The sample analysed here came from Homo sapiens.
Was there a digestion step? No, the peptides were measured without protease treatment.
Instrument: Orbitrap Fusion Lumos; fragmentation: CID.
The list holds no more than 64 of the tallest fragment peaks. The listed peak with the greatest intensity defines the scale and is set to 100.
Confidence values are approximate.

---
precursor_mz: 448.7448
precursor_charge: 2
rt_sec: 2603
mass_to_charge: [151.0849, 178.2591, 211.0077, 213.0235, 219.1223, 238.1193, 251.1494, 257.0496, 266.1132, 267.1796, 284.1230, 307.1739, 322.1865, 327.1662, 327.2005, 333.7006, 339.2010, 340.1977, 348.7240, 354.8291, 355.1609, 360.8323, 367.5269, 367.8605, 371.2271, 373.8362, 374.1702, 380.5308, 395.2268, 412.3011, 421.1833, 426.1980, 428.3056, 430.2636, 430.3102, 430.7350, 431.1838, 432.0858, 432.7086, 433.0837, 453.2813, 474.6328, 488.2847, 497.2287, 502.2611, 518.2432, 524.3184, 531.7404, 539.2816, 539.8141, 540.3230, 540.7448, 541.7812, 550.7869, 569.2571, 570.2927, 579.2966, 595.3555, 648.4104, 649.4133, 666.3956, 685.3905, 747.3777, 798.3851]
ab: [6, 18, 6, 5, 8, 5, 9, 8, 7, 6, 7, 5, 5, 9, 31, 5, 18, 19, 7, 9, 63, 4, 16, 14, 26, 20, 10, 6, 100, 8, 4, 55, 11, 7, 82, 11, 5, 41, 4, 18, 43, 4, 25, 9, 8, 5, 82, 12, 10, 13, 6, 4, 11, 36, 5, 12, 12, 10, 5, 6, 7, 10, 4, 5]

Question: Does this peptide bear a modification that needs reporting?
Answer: No, there is none to report.

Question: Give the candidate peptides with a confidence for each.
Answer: ETAAALHAL
Confidence: very strong

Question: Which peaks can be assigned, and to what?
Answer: y5 at 524.3184; b4-H2O at 355.1609; b5-H2O at 426.1980; y4 at 453.2813; internal AAAL at 327.2005; y3 at 340.1977; y6 at 595.3555; b6-H2O at 539.2816; y7 at 666.3956; b3-H2O at 284.1230; y7 2+ at 333.7006; y3-H2O at 322.1865; b8-H2O at 747.3777